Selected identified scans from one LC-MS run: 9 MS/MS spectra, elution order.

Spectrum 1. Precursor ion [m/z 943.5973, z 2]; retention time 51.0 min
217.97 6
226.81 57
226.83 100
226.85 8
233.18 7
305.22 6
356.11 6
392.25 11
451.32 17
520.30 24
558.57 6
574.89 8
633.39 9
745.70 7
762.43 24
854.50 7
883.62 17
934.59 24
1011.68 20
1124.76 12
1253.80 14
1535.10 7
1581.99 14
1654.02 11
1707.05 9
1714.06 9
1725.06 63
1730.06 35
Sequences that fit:
1) (tmtpro)-SQIEIQK(tmtpro)K(tmtpro) - 99%
Precursor mass error: -0.9 ppm; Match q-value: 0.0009; Stretches of unproven order: none
Peak assignments:
  520.30 b2
  934.59 precursor-H2O²⁺
  762.43 b4
  1011.68 y3
  883.62 y2
  451.32 y1
  1253.80 y5
  1124.76 y4
  392.25 b1
  633.39 b3

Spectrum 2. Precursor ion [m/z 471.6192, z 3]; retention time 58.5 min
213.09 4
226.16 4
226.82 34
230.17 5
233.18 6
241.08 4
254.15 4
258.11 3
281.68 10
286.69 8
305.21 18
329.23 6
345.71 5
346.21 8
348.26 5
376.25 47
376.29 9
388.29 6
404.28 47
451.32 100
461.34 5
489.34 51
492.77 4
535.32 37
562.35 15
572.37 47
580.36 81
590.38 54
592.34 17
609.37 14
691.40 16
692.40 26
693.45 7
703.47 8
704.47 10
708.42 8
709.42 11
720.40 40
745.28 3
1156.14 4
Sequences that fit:
1) (tmtpro)-VMGQIEK(tmtpro) - 98%
Precursor mass error: +0.3 ppm; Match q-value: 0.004; Stretches of unproven order: none
Peak assignments:
  451.32 y1
  580.36 y2
  404.28 b1
  720.40 b4
  535.32 b2
  692.40 a4
  305.21 intact tag
  592.34 b3
  562.35 y2-H2O
  281.68 y2-H2O²⁺
  376.29 a1
  693.45 y3
  226.16 y1²⁺

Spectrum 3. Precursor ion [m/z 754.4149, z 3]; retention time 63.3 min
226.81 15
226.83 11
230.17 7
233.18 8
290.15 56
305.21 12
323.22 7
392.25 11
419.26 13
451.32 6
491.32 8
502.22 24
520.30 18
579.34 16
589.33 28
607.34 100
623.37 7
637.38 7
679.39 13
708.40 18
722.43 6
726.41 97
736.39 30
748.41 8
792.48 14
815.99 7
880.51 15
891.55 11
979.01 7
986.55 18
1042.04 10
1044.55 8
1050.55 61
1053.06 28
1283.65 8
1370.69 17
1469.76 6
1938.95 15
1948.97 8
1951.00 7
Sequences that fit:
1) (tmtpro)-SVTSLVSGYK(tmtpro)EPDDR - 99%
Precursor mass error: +1.4 ppm; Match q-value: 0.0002; Stretches of unproven order: T3-S4, G8-K10, P12-D13, D14-R15
Peak assignments:
  290.15 y2
  502.22 y4
  986.55 b13²⁺
  1370.69 y9
  880.51 b11²⁺
  792.48 b5
  679.39 b4
  305.21 intact tag
  891.55 b6
  392.25 b1
  748.41 precursor-H2O³⁺
  491.32 b2
  1283.65 y8
  815.99 b10²⁺
  1469.76 y10

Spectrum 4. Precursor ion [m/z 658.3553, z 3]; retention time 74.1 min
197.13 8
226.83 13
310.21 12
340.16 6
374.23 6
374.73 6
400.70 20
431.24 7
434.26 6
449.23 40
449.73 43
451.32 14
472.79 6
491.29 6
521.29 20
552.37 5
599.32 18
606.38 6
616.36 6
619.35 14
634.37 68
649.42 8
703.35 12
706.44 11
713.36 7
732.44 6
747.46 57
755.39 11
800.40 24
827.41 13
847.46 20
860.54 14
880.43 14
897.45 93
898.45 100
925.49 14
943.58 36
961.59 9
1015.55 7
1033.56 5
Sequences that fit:
1) (tmtpro)-WQLDVSINNPAANAR - 90%
Precursor mass error: -0.5 ppm; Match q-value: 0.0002; Stretches of unproven order: V5-S6, P10-A11, A12-R15
Peak assignments:
  847.46 b4
  599.32 y6
  619.35 b2
  827.41 y8
  1015.55 b6-H2O
  713.36 y7
  431.24 y4
  491.29 b1
  732.44 b3
  1033.56 b6
Another precursor seems to contribute: (tmtpro)-ESILLTIPPGSQAGQR (3+), giving b2 521.29, b3 634.37, y7 703.35, b4 747.46, y8 800.40, b5 860.54, y9 897.45, b6 961.59

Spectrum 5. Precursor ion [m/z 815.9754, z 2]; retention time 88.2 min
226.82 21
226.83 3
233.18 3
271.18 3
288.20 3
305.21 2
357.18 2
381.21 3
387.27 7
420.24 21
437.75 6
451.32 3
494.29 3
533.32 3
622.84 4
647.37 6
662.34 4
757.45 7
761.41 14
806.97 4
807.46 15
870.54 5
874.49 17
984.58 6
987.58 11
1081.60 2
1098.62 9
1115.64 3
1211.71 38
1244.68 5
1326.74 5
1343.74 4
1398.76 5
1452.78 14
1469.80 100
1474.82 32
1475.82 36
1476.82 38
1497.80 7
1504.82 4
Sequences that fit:
1) (tmtpro)-DINNLLQEVIR - 99%
Precursor mass error: -0.7 ppm; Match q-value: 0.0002; Stretches of unproven order: I10-R11
Peak assignments:
  1211.71 y10
  420.24 b1
  874.49 b5
  807.46 precursor-NH3²⁺
  761.41 b4
  987.58 b6
  1098.62 y9
  387.27 y3
  757.45 y6
  647.37 b3
  984.58 y8
  1244.68 b8
  870.54 y7
  1343.74 b9
  806.97 precursor-H2O²⁺
  288.20 y2
  533.32 b2
  271.18 y2-NH3
  1115.64 b7
  305.21 intact tag
  357.18 int. QEV
  1081.60 y9-NH3

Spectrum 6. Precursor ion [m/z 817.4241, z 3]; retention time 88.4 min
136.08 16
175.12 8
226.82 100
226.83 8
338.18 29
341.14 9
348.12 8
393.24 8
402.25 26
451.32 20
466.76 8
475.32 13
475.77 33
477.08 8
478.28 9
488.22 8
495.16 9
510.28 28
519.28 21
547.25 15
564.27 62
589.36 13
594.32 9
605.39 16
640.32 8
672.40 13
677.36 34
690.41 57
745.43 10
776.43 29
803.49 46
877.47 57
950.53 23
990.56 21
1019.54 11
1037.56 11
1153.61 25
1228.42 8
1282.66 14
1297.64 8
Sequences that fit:
1) (tmtpro)-GINTLM(ox)SMEYLTVIPEYR - 99%
Precursor mass error: -2.2 ppm; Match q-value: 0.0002; Stretches of unproven order: G1-I2, P15-E16
Peak assignments:
  564.27 y4
  877.47 y7
  690.41 b4
  803.49 b5
  677.36 y5
  338.18 y2
  776.43 y6
  1153.61 y9
  950.53 b6
  990.56 y8
  136.08 immonium Y
  547.25 y4-NH3
  1282.66 y10
  589.36 b3
  672.40 b4-H2O
  475.32 b2
  1037.56 b7
  1019.54 b7-H2O
  495.16 int. M(ox)SME
  175.12 y1
  348.12 int. SME
  1297.64 b9

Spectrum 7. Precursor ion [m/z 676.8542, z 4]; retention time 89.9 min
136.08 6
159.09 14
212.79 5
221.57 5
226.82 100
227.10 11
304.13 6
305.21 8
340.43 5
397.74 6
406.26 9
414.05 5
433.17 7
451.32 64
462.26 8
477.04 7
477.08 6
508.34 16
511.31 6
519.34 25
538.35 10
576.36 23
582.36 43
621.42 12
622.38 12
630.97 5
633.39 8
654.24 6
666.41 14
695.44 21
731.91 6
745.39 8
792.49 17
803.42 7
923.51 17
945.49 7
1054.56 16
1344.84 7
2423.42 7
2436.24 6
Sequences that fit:
1) (tmtpro)-TIFQEMWASGNDPEVIMK(tmtpro) - 90%
Precursor mass error: -0.8 ppm; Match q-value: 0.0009; Stretches of unproven order: Q4-E5, W7-V15
Peak assignments:
  451.32 y1
  582.36 y2
  519.34 b2
  695.44 y3
  923.51 b5
  1054.56 b6
  159.09 immonium W
  666.41 b3
  406.26 b1
  305.21 intact tag

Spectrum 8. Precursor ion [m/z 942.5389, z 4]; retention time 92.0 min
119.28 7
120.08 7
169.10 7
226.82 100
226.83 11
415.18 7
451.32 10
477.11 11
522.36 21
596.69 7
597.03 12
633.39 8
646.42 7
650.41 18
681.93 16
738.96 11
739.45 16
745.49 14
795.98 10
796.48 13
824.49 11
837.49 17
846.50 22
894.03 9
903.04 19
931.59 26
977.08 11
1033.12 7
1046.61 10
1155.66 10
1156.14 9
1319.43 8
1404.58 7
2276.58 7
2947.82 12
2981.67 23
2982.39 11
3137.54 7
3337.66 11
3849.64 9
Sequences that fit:
1) (tmtpro)-K(tmtpro)IGLAEAANGGTLFLDEIGELDPAIQAK(tmtpro) - 90%
Precursor mass error: -1.9 ppm; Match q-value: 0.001; Stretches of unproven order: K1-A7, F14-L15, D16-L21, P23-I25
Peak assignments:
  931.59 y6
  846.50 b12²⁺
  522.36 y2
  903.04 b13²⁺
  650.41 y3
  837.49 b12-H2O²⁺
  681.93 b8²⁺
  745.49 y4-H2O
  796.48 b11²⁺+i
  738.96 b9²⁺
  451.32 y1
  1046.61 y7
  795.98 b11²⁺
  894.03 b13-H2O²⁺
  633.39 y3-NH3
  1033.12 b15²⁺
  120.08 immonium F
  415.18 int. DEIG
  646.42 b7²⁺

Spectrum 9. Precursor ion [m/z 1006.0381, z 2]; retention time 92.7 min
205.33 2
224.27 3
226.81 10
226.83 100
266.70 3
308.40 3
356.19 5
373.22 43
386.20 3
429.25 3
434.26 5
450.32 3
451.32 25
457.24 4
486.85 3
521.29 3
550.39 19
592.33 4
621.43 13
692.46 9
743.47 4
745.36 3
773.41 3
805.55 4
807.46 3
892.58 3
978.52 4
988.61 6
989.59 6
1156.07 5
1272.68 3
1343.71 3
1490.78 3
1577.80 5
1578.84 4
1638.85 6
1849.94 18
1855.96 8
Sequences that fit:
1) (tmtpro)-ESAFGSLLEAITDPTR - 90%
Precursor mass error: +1.1 ppm; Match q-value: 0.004; Stretches of unproven order: G5-E9, A10-D13, P14-R16
Peak assignments:
  373.22 y3
  1638.85 b13
  356.19 y3-NH3
  1577.80 y15
  434.26 b1
  592.33 b3
  978.52 b7-H2O
  773.41 y7
  1490.78 y14
  521.29 b2
  1272.68 y12

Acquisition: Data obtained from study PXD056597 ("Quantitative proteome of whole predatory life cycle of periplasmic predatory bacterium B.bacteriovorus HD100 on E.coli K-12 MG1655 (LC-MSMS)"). Sample organism: Bdellovibrio bacteriovorus HD100. Conditions of this sample: strain: HD100 and K-12 MG1655; material: cell pellet; genotype: wild type; medium: Ca/HEPES buffer. Proteins were cut into peptides with trypsin. Measurements were performed with Orbitrap Fusion Lumos as the instrument.